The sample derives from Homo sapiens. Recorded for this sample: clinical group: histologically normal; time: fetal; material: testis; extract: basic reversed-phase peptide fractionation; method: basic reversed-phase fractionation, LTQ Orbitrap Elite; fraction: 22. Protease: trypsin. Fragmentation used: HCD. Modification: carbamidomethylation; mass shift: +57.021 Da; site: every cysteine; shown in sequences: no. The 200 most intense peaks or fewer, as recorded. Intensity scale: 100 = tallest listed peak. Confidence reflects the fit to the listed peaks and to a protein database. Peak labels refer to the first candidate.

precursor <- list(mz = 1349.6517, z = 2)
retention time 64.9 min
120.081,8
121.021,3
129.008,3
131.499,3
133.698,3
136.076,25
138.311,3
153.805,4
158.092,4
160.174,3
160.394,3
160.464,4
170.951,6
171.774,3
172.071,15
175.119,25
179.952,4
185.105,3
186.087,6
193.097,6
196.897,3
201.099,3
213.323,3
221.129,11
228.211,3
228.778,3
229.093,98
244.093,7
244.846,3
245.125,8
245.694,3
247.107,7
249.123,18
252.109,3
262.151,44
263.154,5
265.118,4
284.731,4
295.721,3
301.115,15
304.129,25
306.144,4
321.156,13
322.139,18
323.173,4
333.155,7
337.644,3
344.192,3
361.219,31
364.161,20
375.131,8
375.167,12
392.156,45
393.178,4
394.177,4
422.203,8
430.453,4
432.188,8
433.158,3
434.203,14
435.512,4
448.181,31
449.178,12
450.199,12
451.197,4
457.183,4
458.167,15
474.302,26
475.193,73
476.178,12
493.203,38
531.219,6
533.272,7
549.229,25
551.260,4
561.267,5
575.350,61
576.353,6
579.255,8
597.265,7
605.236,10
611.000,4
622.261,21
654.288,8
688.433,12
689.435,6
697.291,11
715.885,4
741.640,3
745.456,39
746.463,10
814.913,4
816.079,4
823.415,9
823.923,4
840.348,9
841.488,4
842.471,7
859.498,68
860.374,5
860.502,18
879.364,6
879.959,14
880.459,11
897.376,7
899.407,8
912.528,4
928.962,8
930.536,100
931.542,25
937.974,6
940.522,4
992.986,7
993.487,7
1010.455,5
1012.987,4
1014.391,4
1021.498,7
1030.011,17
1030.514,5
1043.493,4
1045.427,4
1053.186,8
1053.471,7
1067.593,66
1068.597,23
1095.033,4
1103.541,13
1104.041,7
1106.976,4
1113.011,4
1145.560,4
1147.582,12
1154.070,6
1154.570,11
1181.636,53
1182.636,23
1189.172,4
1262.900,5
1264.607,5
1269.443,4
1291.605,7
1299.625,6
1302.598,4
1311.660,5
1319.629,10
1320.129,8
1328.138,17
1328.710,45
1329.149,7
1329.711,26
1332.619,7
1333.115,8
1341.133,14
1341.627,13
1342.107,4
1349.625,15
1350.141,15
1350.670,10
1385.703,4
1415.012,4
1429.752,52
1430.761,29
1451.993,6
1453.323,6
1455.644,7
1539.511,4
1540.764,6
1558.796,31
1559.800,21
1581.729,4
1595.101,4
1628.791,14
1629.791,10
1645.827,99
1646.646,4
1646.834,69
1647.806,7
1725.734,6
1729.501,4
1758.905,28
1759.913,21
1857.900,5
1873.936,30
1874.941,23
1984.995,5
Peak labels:
y1 175.119
y2 262.151
y3 361.219
y4 474.302
y5 575.350
y6 688.433
y7 745.456
y8 859.498
y9 930.536
y10 1067.593
y11 1181.636
y12 1328.710
y13 1429.752
y14 1558.796
y15 1645.827
y15++ 823.415
y16 1758.905
y16++ 879.959
y17 1873.936
y19++ 1030.011
y20++ 1103.541
y21++ 1154.070
y24++ 1299.625
b2 172.071
b3 229.093
b4 392.156
b5 493.203
b7 697.291
b10 1053.471
y1-NH3 158.092
y2-NH3 245.125
y3-NH3 344.192
y8-H2O 841.488
y8-NH3 842.471
y9-H2O 912.528
y15-NH3 1628.791
y17-NH3++ 928.962
y18-NH3++ 992.986
y19-NH3++ 1021.498
y20-NH3++ 1095.033
y21-NH3++ 1145.560
b5-H2O 475.193
b6-H2O 622.261
a3 201.099
a4 364.161
prec-NH3++ 1341.133
int GQ 186.087
int TF-CO 221.129
int QD 244.093
int YT-H2O 247.107
int TF 249.123
int NH 252.109
int YT 265.118
int GQD 301.115
int GYT-H2O 304.129
int TFG 306.144
int GYT 322.139
int FGQ 333.155
int AGYT 393.178
int TFGQ 434.203
int FGQD 448.181
imm. F 120.081
imm. Y 136.076
y2 iso1 263.154
y5 iso1 576.353
y6 iso1 689.435
y7 iso1 746.463
y15++ iso1 823.923
y8 iso1 860.502
y16++ iso1 880.459
y9 iso1 931.542
y18-NH3++ iso1 993.487
y19++ iso1 1030.514
y10 iso1 1068.597
y20++ iso1 1104.041
y21++ iso1 1154.570
y11 iso1 1182.636
y12 iso1 1329.711
prec-NH3++ iso1 1341.627
y13 iso1 1430.761
y14 iso1 1559.800
y15-NH3 iso1 1629.791
y15 iso1 1646.834
y16 iso1 1759.913
y17 iso1 1874.941
Plausible peptides: {"[+43.0058]-GAGYTFGQDISETFNHANGLTLVSR": 0.99}
Error: +3.9 ppm; Share of listed intensity explained: 75%; Measured neutral mass: 2697.289 Da; Order taken from the database: none